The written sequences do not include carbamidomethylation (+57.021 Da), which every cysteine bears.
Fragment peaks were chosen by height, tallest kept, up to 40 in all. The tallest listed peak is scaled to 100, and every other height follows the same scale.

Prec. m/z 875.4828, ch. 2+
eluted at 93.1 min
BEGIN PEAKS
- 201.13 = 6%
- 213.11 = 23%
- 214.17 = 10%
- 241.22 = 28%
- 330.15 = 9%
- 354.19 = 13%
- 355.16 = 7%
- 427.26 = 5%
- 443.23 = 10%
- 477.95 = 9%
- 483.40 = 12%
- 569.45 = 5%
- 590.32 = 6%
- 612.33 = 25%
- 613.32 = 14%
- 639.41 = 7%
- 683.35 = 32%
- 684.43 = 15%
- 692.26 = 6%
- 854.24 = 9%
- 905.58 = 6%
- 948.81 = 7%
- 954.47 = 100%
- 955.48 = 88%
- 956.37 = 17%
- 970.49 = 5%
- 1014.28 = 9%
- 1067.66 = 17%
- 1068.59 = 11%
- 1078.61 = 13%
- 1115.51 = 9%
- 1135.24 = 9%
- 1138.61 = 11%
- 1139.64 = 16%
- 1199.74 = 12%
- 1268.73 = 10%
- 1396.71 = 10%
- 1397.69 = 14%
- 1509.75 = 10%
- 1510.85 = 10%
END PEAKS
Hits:
- (+26.02)-TIIEEAIPMATGPKPR (40%)
Precursor neutral mass: 1748.951 Da
Interpreted peaks: 954.47 is y9; 683.35 is b6; 241.22 is b2; 612.33 is b5; 213.11 is a2; 1067.66 is y10; 684.43 is b6+i; 354.19 is b3; 483.40 is b4; 1138.61 is y11; 1068.59 is y10+i; 1510.85 is y14+i; 1509.75 is y14; 1396.71 is y13; 477.95 is y9(2+)

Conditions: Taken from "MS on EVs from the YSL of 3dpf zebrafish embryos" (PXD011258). In terms of species, the sample is from Danio rerio. Recorded for this sample: material: extracellular vesicles. The protein sample was treated with trypsin for digestion. Mass spectrometer: LTQ Orbitrap. Fragmentation method: HCD. MS2 resolution: low (0.5 m/z tolerance).